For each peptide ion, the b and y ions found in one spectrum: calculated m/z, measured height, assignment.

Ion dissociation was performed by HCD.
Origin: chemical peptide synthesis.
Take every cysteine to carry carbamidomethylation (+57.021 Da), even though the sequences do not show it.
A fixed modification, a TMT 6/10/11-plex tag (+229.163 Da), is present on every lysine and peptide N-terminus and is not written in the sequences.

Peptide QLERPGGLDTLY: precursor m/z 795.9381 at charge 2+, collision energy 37
182.081;0.050 [y1]
295.165;0.030 [y2]
358.229;0.160 [b1]
471.313;0.070 [b2]
484.280;0.030 [b7^2+]
540.822;0.030 [b8^2+]
598.335;1.000 [b9^2+]
600.355;0.120 [b3]
648.859;0.200 [b10^2+]
705.401;0.090 [b11^2+]
756.457;0.060 [b4]
835.420;0.060 [y8]
967.552;0.040 [b7]
991.521;0.070 [y9]
1120.563;0.060 [y10]
1195.663;0.150 [b9]
1233.647;0.150 [y11]
1296.711;0.030 [b10]

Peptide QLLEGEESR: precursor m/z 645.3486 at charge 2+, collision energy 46
175.119;0.540 [y1]
262.151;0.780 [y2]
358.229;1.000 [b1]
391.194;0.160 [y3]
471.313;0.650 [b2]
520.236;0.030 [y4]
577.258;0.310 [y5]
584.397;0.310 [b3]
706.300;0.060 [y6]
713.440;0.150 [b4]
770.461;0.150 [b5]
819.384;0.070 [y7]
899.504;0.070 [b6]
932.468;0.070 [y8]

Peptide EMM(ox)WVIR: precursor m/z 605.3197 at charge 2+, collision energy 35
175.119;1.000 [y1]
288.203;0.070 [y2]
359.213;0.290 [b1]
387.271;0.040 [y3]
490.253;0.180 [b2]
637.289;0.230 [b3]
823.368;0.150 [b4]
851.427;0.030 [y6]
922.436;0.110 [b5]
1035.521;0.030 [b6]

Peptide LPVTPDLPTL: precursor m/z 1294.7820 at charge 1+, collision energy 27
330.202;0.120 [y3]
343.254;0.410 [b1]
440.307;0.040 [b2]
443.286;0.030 [y4]
539.375;0.300 [b3]
640.423;1.000 [b4]
655.366;0.240 [y6]
756.414;0.110 [y7]
852.503;0.830 [b6]
952.535;0.480 [y9]
965.587;0.720 [b7]
1062.640;0.020 [b8]
1163.687;0.060 [b9]

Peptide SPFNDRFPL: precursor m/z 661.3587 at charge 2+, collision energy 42
229.155;1.000 [y2]
317.202;0.900 [b1]
376.223;0.080 [y3]
414.255;0.030 [b2]
473.751;0.610 [b6^2+]
503.261;0.030 [y8^2+]
532.324;0.630 [y4]
547.285;0.040 [b7^2+]
561.323;0.350 [b3]
595.811;0.030 [b8^2+]
647.351;0.090 [y5]
675.366;0.180 [b4]
761.394;0.100 [y6]
790.393;0.390 [b5]
908.462;0.120 [y7]
1005.515;0.350 [y8]

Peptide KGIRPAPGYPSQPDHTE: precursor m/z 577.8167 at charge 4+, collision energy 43
148.060;0.110 [y1]
249.108;0.140 [y2]
294.218;0.040 [b1^2+]
322.728;0.030 [b2^2+]
337.567;0.010 [b5^3+]
361.246;0.060 [b6^3+]
379.270;0.050 [b3^2+]
386.167;0.200 [y3]
393.597;0.050 [b7^3+]
407.172;0.020 [y7^2+]
412.604;0.320 [b8^3+]
457.321;0.130 [b4^2+]
466.959;0.420 [b9^3+]
499.310;0.070 [b10^3+]
501.194;0.040 [y4]
505.847;0.030 [b5^2+]
528.320;0.170 [b11^3+]
541.366;0.130 [b6^2+]
571.007;0.040 [b12^3+]
587.428;0.040 [b1]
589.892;0.080 [b7^2+]
598.247;0.180 [y5]
618.403;1.000 [b8^2+]
644.450;0.020 [b2]
699.935;0.650 [b9^2+]
748.461;0.040 [b10^2+]
757.534;0.030 [b3]
791.977;0.160 [b11^2+]
813.337;0.030 [y7]
856.006;0.040 [b12^2+]
910.390;0.020 [y8]
1235.799;0.010 [b8]

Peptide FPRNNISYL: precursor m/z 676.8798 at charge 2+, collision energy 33
132.102;0.090 [y1]
295.165;0.550 [y2]
372.721;0.140 [b4^2+]
377.239;0.870 [b1]
382.197;0.070 [y3]
429.743;0.440 [b5^2+]
474.291;0.030 [b2]
486.285;0.300 [b6^2+]
529.801;1.000 [b7^2+]
611.333;0.800 [b8^2+]
630.393;0.050 [b3]
744.435;0.020 [b4]
858.478;0.040 [b5]
879.468;0.010 [y7]
971.562;0.060 [b6]
976.521;0.410 [y8]
1058.594;0.110 [b7]
1221.658;0.010 [b8]

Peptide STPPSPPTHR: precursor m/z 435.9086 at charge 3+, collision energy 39
175.119;0.150 [y1]
255.643;0.060 [y4^2+]
304.169;0.110 [y5^2+]
312.178;0.040 [y2]
317.202;0.120 [b1]
413.226;0.060 [y3]
418.250;1.000 [b2]
510.278;0.450 [y4]
607.331;0.230 [y5]
694.363;0.070 [y6]
699.387;0.080 [b5]
791.416;0.050 [y7]

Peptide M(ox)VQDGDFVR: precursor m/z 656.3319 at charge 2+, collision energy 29
175.119;0.470 [y1]
274.187;0.030 [y2]
377.206;0.140 [b1]
421.256;0.890 [y3]
476.274;0.040 [b2]
593.304;1.000 [y5]
604.333;0.050 [b3]
719.360;0.530 [b4]
836.390;0.120 [y7]
891.408;0.580 [b6]
935.458;0.180 [y8]
1038.476;0.200 [b7]
1137.545;0.180 [b8]

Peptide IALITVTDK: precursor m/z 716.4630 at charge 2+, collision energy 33
343.254;0.650 [b1]
376.276;1.000 [y1]
414.291;0.610 [b2]
491.303;0.140 [y2]
527.375;0.730 [b3]
592.350;0.390 [y3]
640.460;0.520 [b4]
691.419;0.240 [y4]
741.507;0.260 [b5]
792.466;0.690 [y5]
840.576;0.140 [b6]
905.551;0.360 [y6]
941.623;0.060 [b7]
1018.635;0.230 [y7]
1056.650;0.300 [b8]
1089.672;0.400 [y8]

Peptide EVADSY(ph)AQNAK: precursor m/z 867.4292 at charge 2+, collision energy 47
359.213;1.000 [b1]
376.276;0.260 [y1]
447.313;0.170 [y2]
458.281;0.310 [b2]
529.318;0.130 [b3]
561.356;0.120 [y3]
644.345;0.390 [b4]
689.414;0.060 [y4]
731.377;0.130 [b5]
760.451;0.060 [y5]